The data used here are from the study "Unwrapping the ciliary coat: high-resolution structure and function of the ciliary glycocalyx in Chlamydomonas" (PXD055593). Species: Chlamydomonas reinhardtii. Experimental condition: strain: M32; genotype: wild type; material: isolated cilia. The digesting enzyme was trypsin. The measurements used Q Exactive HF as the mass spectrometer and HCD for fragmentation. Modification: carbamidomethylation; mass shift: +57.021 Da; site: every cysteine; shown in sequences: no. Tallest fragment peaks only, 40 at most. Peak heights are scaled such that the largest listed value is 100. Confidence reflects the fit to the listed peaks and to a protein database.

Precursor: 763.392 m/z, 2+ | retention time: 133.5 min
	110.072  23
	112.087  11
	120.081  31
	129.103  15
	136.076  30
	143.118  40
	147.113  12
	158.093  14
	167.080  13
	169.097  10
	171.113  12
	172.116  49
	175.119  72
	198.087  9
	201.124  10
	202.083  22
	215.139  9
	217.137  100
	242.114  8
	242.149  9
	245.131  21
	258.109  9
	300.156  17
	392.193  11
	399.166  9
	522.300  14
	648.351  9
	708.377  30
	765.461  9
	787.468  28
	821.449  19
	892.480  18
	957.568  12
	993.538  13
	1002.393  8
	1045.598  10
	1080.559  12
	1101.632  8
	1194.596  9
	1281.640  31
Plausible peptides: {"MISNSTAIGEIFSR": "very high"}
Modifications: none
Elemental formula: C65H108N18O22S
Cleavages seen: 9 of 13
Order not fixed by the main ion series: M1-I2, G9-E10, I11-S13
Assignments: [(217.137, "a2"), (175.119, "y1"), (143.118, "internal IG-CO"), (120.081, "imm F"), (1281.640, "y12"), (708.377, "y6"), (202.083, "internal SN"), (245.131, "b2"), (821.449, "y7"), (892.480, "y8"), (300.156, "internal IGE"), (522.300, "y4"), (158.093, "y1-NH3"), (993.538, "y9"), (171.113, "internal IG"), (1080.559, "y10"), (392.193, "y3-NH3"), (112.087, "imm R-NH3"), (201.124, "internal IS"), (242.149, "internal AIG"), (1194.596, "y11")]